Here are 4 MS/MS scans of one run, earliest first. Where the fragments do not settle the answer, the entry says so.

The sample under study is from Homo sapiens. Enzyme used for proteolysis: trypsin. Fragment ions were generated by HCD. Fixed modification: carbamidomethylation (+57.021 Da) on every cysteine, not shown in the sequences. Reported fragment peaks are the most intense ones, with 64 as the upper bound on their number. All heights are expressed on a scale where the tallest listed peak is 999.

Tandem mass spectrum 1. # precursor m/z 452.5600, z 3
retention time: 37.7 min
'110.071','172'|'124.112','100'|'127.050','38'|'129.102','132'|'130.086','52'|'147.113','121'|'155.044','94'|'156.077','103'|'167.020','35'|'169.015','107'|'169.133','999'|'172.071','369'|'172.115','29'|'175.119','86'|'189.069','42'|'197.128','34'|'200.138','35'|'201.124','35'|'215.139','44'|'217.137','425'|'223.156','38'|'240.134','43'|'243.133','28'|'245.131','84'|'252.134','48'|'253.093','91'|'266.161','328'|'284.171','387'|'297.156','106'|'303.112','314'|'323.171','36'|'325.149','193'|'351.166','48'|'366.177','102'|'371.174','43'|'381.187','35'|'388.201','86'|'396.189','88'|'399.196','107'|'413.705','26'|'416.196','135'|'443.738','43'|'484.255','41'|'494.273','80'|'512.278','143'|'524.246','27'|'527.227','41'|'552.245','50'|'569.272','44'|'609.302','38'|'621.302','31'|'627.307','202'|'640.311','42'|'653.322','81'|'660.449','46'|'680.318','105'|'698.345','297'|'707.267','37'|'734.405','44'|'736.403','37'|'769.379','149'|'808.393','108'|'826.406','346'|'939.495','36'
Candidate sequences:
  IMGNLGAADIDHK selected as M+1 (tentative, 55%)
  IMGN(+0.98)LGAADIDHK (doubtful, 35%)
Species: Homo sapiens
Fragment annotation for the first candidate:
'110.071','172' = Imm-H|'124.112','100' = ?|'127.050','38' = ?|'129.102','132' = y_1-H2O|'130.086','52' = y_1-NH3|'147.113','121' = y_1|'155.044','94' = ?|'156.077','103' = ?|'167.020','35' = ?|'169.015','107' = ?|'169.133','999' = ?|'172.071','369' = int. GN|'172.115','29' = ?|'175.119','86' = ?|'189.069','42' = int. MG|'197.128','34' = ?|'200.138','35' = ?|'201.124','35' = ?|'215.139','44' = ?|'217.137','425' = a_2|'223.156','38' = ?|'240.134','43' = ?|'243.133','28' = ?|'245.131','84' = b_2|'252.134','48' = ?|'253.093','91' = int. DH|'266.161','328' = y_2-H2O|'284.171','387' = y_2|'297.156','106' = ?|'303.112','314' = int. MGN|'323.171','36' = ?|'325.149','193' = ?|'351.166','48' = ?|'366.177','102' = int. IDH|'371.174','43' = ?|'381.187','35' = y_3-H2O|'388.201','86' = a_4|'396.189','88' = ?|'399.196','107' = y_3|'413.705','26' = y_8^2+|'416.196','135' = b_4|'443.738','43' = ?|'484.255','41' = ?|'494.273','80' = y_4-H2O|'512.278','143' = y_4|'524.246','27' = ?|'527.227','41' = ?|'552.245','50' = ?|'569.272','44' = b_6-NH3|'609.302','38' = y_5-H2O|'621.302','31' = y_12^2+|'627.307','202' = y_5|'640.311','42' = b_7-NH3|'653.322','81' = ?|'660.449','46' = ?|'680.318','105' = ?|'698.345','297' = y_6|'707.267','37' = ?|'734.405','44' = ?|'736.403','37' = ?|'769.379','149' = y_7|'808.393','108' = y_8-H2O|'826.406','346' = y_8|'939.495','36' = y_9

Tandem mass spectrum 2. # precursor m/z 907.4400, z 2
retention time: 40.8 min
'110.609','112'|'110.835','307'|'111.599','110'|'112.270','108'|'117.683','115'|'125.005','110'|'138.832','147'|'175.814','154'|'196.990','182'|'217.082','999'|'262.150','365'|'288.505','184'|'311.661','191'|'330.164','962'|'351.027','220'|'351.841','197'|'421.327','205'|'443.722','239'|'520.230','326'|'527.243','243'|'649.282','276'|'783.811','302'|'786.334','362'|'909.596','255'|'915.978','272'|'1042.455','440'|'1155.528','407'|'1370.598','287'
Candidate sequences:
  SELLSQLQQHEEESR selected as M+1 (fairly confident, 90%)
PTMs: none | Matched intensity: 51% | Species: Homo sapiens
Fragment annotation:
'110.609','112' = ?|'110.835','307' = ?|'111.599','110' = ?|'112.270','108' = ?|'117.683','115' = ?|'125.005','110' = ?|'138.832','147' = ?|'175.814','154' = ?|'196.990','182' = ?|'217.082','999' = b_2|'262.150','365' = y_2|'288.505','184' = ?|'311.661','191' = ?|'330.164','962' = b_3|'351.027','220' = ?|'351.841','197' = ?|'421.327','205' = ?|'443.722','239' = ?|'520.230','326' = y_4|'527.243','243' = ?|'649.282','276' = y_5|'783.811','302' = ?|'786.334','362' = y_6|'909.596','255' = ?|'915.978','272' = ?|'1042.455','440' = y_8|'1155.528','407' = y_9|'1370.598','287' = ?

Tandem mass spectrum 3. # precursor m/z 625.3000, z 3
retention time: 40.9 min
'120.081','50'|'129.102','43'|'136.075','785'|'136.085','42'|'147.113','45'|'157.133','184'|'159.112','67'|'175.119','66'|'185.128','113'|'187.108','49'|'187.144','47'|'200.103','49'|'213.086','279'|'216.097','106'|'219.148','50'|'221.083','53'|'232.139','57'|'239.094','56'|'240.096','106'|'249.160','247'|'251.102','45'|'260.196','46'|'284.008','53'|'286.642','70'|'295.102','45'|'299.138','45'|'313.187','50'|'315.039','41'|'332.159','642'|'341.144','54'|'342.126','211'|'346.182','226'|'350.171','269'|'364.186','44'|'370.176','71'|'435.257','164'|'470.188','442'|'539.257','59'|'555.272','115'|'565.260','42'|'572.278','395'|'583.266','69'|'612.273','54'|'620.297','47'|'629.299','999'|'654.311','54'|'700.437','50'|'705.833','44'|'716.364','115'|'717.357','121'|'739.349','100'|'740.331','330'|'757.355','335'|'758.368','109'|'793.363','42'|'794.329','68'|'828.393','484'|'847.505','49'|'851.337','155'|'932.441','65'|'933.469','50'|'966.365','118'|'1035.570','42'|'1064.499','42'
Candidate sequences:
  VSYIPDEQIAQGPENGR selected as M+1 (tentative, 45%)
  VSYIPDEQ(+0.98)IAQGPENGR (tentative, 45%)
Species: Homo sapiens
Fragment annotation for the first candidate:
'120.081','50' = ?|'129.102','43' = ?|'136.075','785' = Imm-Y|'136.085','42' = ?|'147.113','45' = ?|'157.133','184' = int. IA-CO|'159.112','67' = a_2|'175.119','66' = y_1|'185.128','113' = int. IA|'187.108','49' = b_2|'187.144','47' = ?|'200.103','49' = int. AQ|'213.086','279' = int. PD|'216.097','106' = ?|'219.148','50' = ?|'221.083','53' = ?|'232.139','57' = y_2|'239.094','56' = ?|'240.096','106' = ?|'249.160','247' = ?|'251.102','45' = int. SY|'260.196','46' = ?|'284.008','53' = ?|'286.642','70' = y_5^2+|'295.102','45' = ?|'299.138','45' = ?|'313.187','50' = int. QIA|'315.039','41' = ?|'332.159','642' = b_3-H2O|'341.144','54' = int. PEN|'342.126','211' = int. PDE|'346.182','226' = y_3|'350.171','269' = b_3|'364.186','44' = int. SYI|'370.176','71' = y_7-H2O^2+|'435.257','164' = ?|'470.188','442' = int. PDEQ|'539.257','59' = ?|'555.272','115' = ?|'565.260','42' = ?|'572.278','395' = y_5|'583.266','69' = ?|'612.273','54' = y_6-NH3|'620.297','47' = ?|'629.299','999' = y_6|'654.311','54' = int. PDEQIA|'700.437','50' = ?|'705.833','44' = y_13^2+|'716.364','115' = ?|'717.357','121' = ?|'739.349','100' = y_7-H2O|'740.331','330' = y_7-NH3|'757.355','335' = y_7|'758.368','109' = ?|'793.363','42' = ?|'794.329','68' = ?|'828.393','484' = y_8|'847.505','49' = ?|'851.337','155' = ?|'932.441','65' = b_8|'933.469','50' = ?|'966.365','118' = ?|'1035.570','42' = ?|'1064.499','42' = ?

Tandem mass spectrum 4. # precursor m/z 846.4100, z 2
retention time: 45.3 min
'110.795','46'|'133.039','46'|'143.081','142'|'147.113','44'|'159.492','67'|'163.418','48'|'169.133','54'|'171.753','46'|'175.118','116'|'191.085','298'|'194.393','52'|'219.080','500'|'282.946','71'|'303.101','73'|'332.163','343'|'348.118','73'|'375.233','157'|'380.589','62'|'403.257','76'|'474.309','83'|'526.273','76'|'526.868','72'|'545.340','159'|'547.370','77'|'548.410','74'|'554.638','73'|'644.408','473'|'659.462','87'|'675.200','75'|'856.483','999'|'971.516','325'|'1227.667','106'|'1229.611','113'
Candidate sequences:
  SMLMEQDPDVAVTVR selected as M+1 (fairly confident, 90%)
PTMs: none | Matched intensity: 68% | Species: Homo sapiens
Fragment annotation:
'110.795','46' = ?|'133.039','46' = ?|'143.081','142' = ?|'147.113','44' = ?|'159.492','67' = ?|'163.418','48' = ?|'169.133','54' = ?|'171.753','46' = ?|'175.118','116' = y_1|'191.085','298' = a_2|'194.393','52' = ?|'219.080','500' = b_2|'282.946','71' = ?|'303.101','73' = ?|'332.163','343' = b_3|'348.118','73' = ?|'375.233','157' = y_3|'380.589','62' = ?|'403.257','76' = ?|'474.309','83' = y_4|'526.273','76' = ?|'526.868','72' = ?|'545.340','159' = y_5|'547.370','77' = ?|'548.410','74' = ?|'554.638','73' = ?|'644.408','473' = y_6|'659.462','87' = ?|'675.200','75' = ?|'856.483','999' = y_8|'971.516','325' = y_9|'1227.667','106' = ?|'1229.611','113' = ?